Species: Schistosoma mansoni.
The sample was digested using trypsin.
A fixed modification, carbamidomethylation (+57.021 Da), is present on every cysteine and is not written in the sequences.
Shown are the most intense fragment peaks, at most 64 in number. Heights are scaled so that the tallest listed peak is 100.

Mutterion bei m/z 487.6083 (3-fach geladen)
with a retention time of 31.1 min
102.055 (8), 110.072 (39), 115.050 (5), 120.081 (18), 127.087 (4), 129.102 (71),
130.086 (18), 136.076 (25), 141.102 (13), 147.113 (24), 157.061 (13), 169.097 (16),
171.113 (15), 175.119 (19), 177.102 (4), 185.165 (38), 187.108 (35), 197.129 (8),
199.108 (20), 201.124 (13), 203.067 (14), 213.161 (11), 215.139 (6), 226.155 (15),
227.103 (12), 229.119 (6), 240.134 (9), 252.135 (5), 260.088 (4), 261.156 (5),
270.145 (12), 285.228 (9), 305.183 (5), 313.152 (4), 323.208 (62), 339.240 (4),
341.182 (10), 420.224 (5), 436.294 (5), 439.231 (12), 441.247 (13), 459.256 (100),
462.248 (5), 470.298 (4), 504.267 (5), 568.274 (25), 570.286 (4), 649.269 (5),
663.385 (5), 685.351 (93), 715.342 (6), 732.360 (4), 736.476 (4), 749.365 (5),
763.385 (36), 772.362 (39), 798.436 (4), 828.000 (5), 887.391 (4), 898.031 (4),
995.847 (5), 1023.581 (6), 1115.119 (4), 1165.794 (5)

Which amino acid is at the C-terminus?
K, that is, lysine.

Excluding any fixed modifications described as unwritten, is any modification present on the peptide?
None to report.

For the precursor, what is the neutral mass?
It comes to 1459.803 Da, via (m/z − 1.00728) × 3.

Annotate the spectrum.
459.256 = y5; 685.351 = y7; 129.102 = y1-H2O; 323.208 = int. PPK; 147.113 = y1; 199.108 = b2; 130.086 = y1-NH3; 171.113 = a2; 441.247 = y5-H2O; 201.124 = y2-NH3; 270.145 = b3; 341.182 = b4; 240.134 = int. PAA; 102.055 = E immonium; 1023.581 = y10; 663.385 = b7; 252.135 = b3-H2O; 305.183 = y3; 436.294 = int. PPKI; 420.224 = b5-H2O; 570.286 = y6-H2O; 339.240 = int. PKI; 798.436 = y8; 313.152 = int. PGSA

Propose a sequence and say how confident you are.
TPAAPPKIPEPGSAK
Assignment confidence: almost certain

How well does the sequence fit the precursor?
The deviation from the calculated m/z of 487.6084 is -0.3 ppm.

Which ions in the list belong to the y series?
y1, y3, y5, y7, y8 and y10.

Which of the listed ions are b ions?
b2, b3, b4 and b7.